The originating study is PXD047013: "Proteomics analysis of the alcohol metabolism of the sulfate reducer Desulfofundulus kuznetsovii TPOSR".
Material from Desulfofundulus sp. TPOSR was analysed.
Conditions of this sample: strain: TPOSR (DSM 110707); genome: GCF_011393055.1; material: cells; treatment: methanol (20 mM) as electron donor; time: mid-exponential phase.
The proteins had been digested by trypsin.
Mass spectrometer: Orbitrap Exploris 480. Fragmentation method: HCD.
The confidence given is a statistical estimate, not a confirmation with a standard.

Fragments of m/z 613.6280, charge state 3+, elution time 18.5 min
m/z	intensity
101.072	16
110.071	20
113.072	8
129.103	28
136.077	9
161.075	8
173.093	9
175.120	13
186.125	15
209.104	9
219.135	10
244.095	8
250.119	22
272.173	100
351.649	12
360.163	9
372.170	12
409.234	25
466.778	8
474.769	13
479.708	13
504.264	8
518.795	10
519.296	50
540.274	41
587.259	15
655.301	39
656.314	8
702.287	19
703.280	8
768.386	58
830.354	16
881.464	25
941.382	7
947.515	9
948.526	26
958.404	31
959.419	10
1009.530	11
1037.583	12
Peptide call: HAYTNDQQILDMPHR
Probability: 0.99
Elemental formula: C78H119N25O25S | Explained intensity: 53% | Backbone bonds with an ion: 11 of 14 | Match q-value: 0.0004 | Specificity: one end was not made by the enzyme | Order not fixed by the main ion series: H1-A2, T4-N5, P13-H14
Annotated peaks: 101.072: Q immonium; 110.071: H immonium; 136.077: Y immonium; 175.120: y1+; 209.104: b2+; 244.095: int. DQ; 351.649: b6++; 360.163: int. LDM; 372.170: b3+; 409.234: y3+; 479.708: b8++; 540.274: y4+; 587.259: b5+; 655.301: y5+; 702.287: b6+; 768.386: y6+; 830.354: b7+; 881.464: y7+; 941.382: b8-NH3+; 958.404: b8+; 1009.530: y8+